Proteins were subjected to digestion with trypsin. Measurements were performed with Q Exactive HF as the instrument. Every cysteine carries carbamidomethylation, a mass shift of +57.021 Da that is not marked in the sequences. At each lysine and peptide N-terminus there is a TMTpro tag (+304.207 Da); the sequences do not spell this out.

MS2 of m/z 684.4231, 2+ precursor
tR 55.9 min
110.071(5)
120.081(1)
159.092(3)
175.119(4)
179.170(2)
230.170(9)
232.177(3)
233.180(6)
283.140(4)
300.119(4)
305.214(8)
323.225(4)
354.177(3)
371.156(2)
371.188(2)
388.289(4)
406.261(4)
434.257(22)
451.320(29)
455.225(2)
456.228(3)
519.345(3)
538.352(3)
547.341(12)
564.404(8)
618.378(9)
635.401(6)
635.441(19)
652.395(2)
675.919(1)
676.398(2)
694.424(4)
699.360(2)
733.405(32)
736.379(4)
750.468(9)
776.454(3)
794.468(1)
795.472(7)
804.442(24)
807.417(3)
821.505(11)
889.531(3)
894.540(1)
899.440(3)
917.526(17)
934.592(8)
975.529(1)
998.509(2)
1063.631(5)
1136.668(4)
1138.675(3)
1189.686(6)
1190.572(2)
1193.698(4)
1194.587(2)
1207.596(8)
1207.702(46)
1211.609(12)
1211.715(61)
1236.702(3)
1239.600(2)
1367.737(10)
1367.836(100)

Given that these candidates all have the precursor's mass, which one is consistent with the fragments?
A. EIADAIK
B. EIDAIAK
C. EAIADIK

Answer: A
Count the b and y ions that match: 12 for A, 8 for B and 8 for C.

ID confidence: confident
Fragment assignments:
305.214 intact tag
406.261 a1
434.257 b1
451.320 y1
519.345 a2
547.341 b2
564.404 y2
618.378 b3
635.441 y3
733.405 b4
750.468 y4
804.442 b5
821.505 y5
889.531 a6
917.526 b6
934.592 y6
1367.836 parent